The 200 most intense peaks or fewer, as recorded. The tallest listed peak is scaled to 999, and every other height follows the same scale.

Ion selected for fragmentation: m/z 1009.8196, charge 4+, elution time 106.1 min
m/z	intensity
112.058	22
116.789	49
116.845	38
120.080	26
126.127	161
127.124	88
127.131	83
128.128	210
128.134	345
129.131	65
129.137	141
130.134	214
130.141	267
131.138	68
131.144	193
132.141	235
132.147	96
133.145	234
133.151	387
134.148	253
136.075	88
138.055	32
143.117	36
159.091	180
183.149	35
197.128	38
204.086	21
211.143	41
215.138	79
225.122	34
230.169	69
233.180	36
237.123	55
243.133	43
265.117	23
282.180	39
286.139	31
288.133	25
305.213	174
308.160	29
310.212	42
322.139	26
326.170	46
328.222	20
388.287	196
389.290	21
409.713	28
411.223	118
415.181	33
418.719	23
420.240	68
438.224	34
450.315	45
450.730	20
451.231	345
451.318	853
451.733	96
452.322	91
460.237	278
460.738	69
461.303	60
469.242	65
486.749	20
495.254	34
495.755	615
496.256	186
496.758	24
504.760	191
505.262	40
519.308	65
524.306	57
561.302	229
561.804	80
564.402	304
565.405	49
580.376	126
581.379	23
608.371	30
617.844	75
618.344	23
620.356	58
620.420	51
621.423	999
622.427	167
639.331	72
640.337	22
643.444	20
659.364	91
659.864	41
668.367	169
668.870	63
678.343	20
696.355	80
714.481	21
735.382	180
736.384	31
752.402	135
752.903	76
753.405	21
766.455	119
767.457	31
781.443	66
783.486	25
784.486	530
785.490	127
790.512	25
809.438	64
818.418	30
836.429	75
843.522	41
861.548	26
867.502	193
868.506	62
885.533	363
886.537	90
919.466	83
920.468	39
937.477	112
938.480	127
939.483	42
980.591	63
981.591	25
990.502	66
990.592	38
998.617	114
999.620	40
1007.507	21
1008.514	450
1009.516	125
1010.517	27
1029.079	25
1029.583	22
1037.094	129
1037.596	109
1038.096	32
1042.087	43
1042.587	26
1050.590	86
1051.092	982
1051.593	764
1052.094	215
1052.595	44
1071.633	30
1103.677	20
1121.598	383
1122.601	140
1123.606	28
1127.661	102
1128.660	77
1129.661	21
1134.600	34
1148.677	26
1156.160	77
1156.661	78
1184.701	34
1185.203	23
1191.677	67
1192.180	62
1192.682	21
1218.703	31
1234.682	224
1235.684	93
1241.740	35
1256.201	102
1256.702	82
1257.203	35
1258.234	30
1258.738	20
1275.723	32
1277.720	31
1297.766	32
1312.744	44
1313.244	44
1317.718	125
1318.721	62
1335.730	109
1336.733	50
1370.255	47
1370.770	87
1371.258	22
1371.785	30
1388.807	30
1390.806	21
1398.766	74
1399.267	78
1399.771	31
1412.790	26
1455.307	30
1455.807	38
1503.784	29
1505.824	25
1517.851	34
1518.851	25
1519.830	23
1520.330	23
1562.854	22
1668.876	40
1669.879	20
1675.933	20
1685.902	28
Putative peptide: [TMTpro]-DVTDTTALITWFK[TMTpro]PLAEIDGIELTYGIK[TMTpro] (confidence 99%)
Molecular formula: C169[13C]21H302N34[15N]6O54; Monoisotopic mass: 4035.2642 Da; Precursor mass error: -3.7 ppm; Matched intensity: 71%; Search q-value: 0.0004; Protein: Tenascin (TNC, P24821); Residues: 813-840; Residues whose order the peaks leave open: A7-L8, P14-L15
Peak identities: Imm-F at 120.080 | tag reporter at 126.127 | tag reporter at 127.124 | tag reporter at 127.131 | tag reporter at 128.128 | tag reporter at 128.134 | tag reporter at 129.131 | tag reporter at 129.137 | tag reporter at 130.134 | tag reporter at 130.141 | tag reporter at 131.138 | tag reporter at 131.144 | tag reporter at 132.141 | tag reporter at 132.147 | tag reporter at 133.145 | tag reporter at 133.151 | tag reporter at 134.148 | Imm-Y at 136.075 | Imm-W at 159.091 | internal PL-CO at 183.149 | internal IT-H2O at 197.128 | internal PL at 211.143 | internal IT at 215.138 | internal EI-H2O at 225.122 | internal TY-CO at 237.123 | internal EI at 243.133 | internal TY at 265.117 | internal PLA at 282.180 | internal IDG at 286.139 | internal TW at 288.133 | intact tag at 305.213 | internal LIT-H2O at 310.212 | internal TYG at 322.139 | internal LIT at 328.222 | internal PLAE at 411.223 | internal EIDG at 415.181 | b1 at 420.240 | y1 at 451.318 | y1 13C at 452.322 | b2 at 519.308 | internal PLAEI at 524.306 | y2 at 564.402 | y2 13C at 565.405 | internal FK[TMTpro] at 580.376 | internal FK[TMTpro] 13C at 581.379 | b3 at 620.356 | y3 at 621.423 | y3 13C at 622.427 | internal PLAEID at 639.331 | internal PLAEID 13C at 640.337 | internal K[TMTpro]PL at 643.444 | internal K[TMTpro]PLA at 714.481 | b4 at 735.382 | b4 13C at 736.384 | internal WFK[TMTpro] at 766.455 | internal WFK[TMTpro] 13C at 767.457 | y4 at 784.486 | y4 13C at 785.490 | internal FK[TMTpro]PL at 790.512 | b5-H2O at 818.418 | b5 at 836.429 | internal TWFK[TMTpro] at 867.502 | internal TWFK[TMTpro] 13C at 868.506 | y5 at 885.533 | y5 13C at 886.537 | b6-H2O at 919.466 | b6-H2O 13C at 920.468 | b6 at 937.477 | b6 13C at 938.480 | b6 13C2 at 939.483 | b7-H2O at 990.502 | y6 at 998.617 | y6 13C at 999.620 | b13-H2O 2+ at 1042.087 | b13-H2O 2+ 13C at 1042.587 | b13 2+ at 1051.092 | b13 2+ 13C at 1051.593 | b13 2+ 13C2 at 1052.094 | b13 2+ 13C3 at 1052.595 | b8 at 1121.598 | b8 13C at 1122.601 | b8 13C2 at 1123.606 | y7 at 1127.661 | y7 13C at 1128.660 | y7 13C2 at 1129.661 | b15 2+ at 1156.160 | b15 2+ 13C at 1156.661 | y16 2+ at 1184.701 | y16 2+ 13C at 1185.203 | b16 2+ at 1191.677 | b16 2+ 13C at 1192.180 | b16 2+ 13C2 at 1192.682 | b9 at 1234.682 | b9 13C at 1235.684 | b17 2+ at 1256.201 | b17 2+ 13C at 1256.702 | b17 2+ 13C2 at 1257.203 | y17 2+ at 1258.234 | y17 2+ 13C at 1258.738 | y9 at 1297.766 | b18 2+ at 1312.744 | b18 2+ 13C at 1313.244 | b10-H2O at 1317.718 | b10-H2O 13C at 1318.721 | b10 at 1335.730 | b10 13C at 1336.733 | b19 2+ at 1370.255 | b20 2+ at 1398.766 | b20 2+ 13C at 1399.267 | b20 2+ 13C2 at 1399.771 | y10 at 1412.790 | b21 2+ at 1455.307 | b21 2+ 13C at 1455.807 | b11-H2O at 1503.784 | b22 2+ at 1519.830 | b22 2+ 13C at 1520.330 | b12 at 1668.876 | b12 13C at 1669.879

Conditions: Organism: Homo sapiens. The proteins underwent trypsin digestion. Acquisition details: instrument Orbitrap Exploris 480, fragmentation HCD.